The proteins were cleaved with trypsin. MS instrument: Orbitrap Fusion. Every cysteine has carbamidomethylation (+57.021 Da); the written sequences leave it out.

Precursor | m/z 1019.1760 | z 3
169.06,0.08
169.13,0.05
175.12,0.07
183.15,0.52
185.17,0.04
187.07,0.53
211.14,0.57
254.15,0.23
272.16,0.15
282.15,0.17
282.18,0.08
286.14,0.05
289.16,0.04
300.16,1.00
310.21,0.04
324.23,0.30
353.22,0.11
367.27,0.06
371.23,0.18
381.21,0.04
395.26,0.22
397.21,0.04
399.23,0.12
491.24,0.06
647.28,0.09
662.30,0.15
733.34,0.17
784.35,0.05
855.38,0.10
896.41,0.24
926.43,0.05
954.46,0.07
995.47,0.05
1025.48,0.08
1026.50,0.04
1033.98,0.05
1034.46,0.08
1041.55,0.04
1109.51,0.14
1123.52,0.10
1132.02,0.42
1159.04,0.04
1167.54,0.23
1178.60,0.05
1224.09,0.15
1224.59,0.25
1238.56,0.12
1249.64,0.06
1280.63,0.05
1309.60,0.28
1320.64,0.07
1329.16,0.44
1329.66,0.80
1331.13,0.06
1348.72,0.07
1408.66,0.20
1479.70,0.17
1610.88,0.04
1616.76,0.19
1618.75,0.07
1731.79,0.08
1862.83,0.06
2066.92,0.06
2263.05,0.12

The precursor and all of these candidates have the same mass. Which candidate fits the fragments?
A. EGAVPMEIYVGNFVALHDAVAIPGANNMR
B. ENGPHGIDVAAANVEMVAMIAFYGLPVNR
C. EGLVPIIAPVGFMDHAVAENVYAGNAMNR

(C)
b and y ions matched to peaks: 3 for A, 3 for B and 25 for C.

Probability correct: 99%
Annotated peaks: 169.06 is b2-H2O | 175.12 is y1 | 183.15 is int. PI-CO | 187.07 is b2 | 211.14 is int. PI | 254.15 is int. PVG | 272.16 is a3 | 282.15 is b3-H2O | 282.18 is int. IAP | 289.16 is y2 | 300.16 is b3 | 310.21 is int. LVP | 324.23 is int. PII | 371.23 is a4 | 381.21 is b4-H2O | 395.26 is int. PIIA | 399.23 is b4 | 491.24 is y4 | 647.28 is int. PVGFMD | 662.30 is y6 | 733.34 is y7 | 896.41 is y8 | 995.47 is y9 | 1109.51 is y10 | 1123.52 is y21-NH3^2+ | 1132.02 is y21^2+ | 1159.04 is y22-NH3^2+ | 1167.54 is y22^2+ | 1224.09 is y23^2+ | 1224.59 is y23^2+ iso1 | 1238.56 is y11 | 1280.63 is y24^2+ | 1309.60 is y12 | 1320.64 is y25-NH3^2+ | 1329.16 is y25^2+ | 1329.66 is y25^2+ iso1 | 1408.66 is y13 | 1479.70 is y14 | 1616.76 is y15 | 1731.79 is y16 | 1862.83 is y17 | 2066.92 is y19 | 2263.05 is y21